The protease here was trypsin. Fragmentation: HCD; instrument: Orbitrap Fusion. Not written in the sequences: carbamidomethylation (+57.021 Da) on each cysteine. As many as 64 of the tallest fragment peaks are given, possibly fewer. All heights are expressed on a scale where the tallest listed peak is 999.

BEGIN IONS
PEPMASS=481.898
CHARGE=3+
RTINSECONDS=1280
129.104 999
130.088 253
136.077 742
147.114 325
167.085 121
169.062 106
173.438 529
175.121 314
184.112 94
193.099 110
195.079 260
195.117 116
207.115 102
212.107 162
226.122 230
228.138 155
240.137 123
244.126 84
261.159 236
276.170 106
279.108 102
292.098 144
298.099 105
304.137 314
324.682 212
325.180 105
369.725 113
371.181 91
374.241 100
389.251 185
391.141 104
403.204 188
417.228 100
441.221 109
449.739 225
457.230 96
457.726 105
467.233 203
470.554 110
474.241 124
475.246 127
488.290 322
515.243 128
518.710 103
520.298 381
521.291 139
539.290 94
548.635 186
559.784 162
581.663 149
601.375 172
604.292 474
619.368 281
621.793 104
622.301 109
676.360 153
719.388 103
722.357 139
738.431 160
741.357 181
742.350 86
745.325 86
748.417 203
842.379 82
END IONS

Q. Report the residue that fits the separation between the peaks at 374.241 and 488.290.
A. Spacing 114.049 -> asparagine (N), residue mass 114.043.

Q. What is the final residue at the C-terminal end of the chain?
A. Lysine (K).

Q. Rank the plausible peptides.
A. {"NPNGYCHINLNK": "99%"}

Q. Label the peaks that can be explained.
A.
y1-H2O: 129.104
y1-NH3: 130.088
immonium Y: 136.077
y1: 147.114
a2: 184.112
b2-NH3: 195.079
b2: 212.107
y2: 261.159
y6++: 369.725
y3: 374.241
y7-NH3++: 441.221
y7++: 449.739
y4: 488.290
y9++: 559.784
y5: 601.375
p++: 722.357
y6: 738.431

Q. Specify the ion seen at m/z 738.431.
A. m/z 738.431 = y6; the last 6 residues (HINLNK), charge 1+.

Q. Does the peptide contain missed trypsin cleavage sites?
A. No missed sites.

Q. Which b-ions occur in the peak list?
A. b2.

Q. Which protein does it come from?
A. Multifunctional fusion protein (msrB, D5RDT2), residues 328 to 339.